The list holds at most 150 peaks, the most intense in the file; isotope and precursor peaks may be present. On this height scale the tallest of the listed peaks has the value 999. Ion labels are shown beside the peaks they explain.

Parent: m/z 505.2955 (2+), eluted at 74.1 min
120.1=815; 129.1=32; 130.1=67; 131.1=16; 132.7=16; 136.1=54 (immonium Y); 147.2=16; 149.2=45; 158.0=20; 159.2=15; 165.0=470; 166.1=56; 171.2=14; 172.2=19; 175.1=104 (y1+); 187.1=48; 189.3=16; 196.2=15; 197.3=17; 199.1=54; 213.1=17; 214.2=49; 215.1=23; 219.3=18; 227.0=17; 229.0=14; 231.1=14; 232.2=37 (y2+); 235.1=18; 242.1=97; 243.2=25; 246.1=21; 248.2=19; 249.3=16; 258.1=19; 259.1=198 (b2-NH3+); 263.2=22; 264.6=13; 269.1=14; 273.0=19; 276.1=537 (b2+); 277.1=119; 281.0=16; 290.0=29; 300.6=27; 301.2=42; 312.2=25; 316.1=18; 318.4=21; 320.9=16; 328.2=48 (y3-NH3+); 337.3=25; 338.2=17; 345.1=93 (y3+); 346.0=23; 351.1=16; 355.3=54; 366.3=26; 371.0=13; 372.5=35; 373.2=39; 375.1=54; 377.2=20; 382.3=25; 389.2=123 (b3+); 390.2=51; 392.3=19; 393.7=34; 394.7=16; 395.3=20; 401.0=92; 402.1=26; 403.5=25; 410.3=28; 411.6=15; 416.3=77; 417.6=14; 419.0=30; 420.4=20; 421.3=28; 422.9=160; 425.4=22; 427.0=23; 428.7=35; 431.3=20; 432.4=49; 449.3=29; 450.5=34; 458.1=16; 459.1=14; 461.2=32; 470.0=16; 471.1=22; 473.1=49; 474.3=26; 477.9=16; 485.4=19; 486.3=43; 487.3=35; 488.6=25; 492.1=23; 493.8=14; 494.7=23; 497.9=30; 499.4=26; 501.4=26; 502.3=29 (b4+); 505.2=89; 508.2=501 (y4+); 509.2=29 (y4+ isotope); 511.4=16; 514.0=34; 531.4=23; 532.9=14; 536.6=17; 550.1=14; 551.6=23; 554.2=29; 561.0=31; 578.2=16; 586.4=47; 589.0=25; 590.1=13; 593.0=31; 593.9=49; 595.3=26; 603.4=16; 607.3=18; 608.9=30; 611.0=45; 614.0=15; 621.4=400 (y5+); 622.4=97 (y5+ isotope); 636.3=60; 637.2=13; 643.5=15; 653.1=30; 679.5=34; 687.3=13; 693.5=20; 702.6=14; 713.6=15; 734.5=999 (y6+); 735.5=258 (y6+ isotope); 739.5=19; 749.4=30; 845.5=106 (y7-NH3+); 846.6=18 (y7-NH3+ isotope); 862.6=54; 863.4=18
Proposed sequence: FQLLYLGR (99%)
Molecular formula: C49H76N12O11; Explained intensity: 41%; Bonds covered: 6 of 7; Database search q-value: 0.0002; Measured neutral mass: 1008.576 Da; Order not shown by the fragments: F1-Q2

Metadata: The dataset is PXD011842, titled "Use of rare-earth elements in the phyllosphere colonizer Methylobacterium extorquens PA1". The sample originates from Methylorubrum extorquens PA1. Conditions of this sample: strain: PA1; material: bacterial cells. The protease here was trypsin. Recorded with HCD fragmentation (instrument: Orbitrap Fusion). The fragment scans are low resolution (about ±0.5 m/z).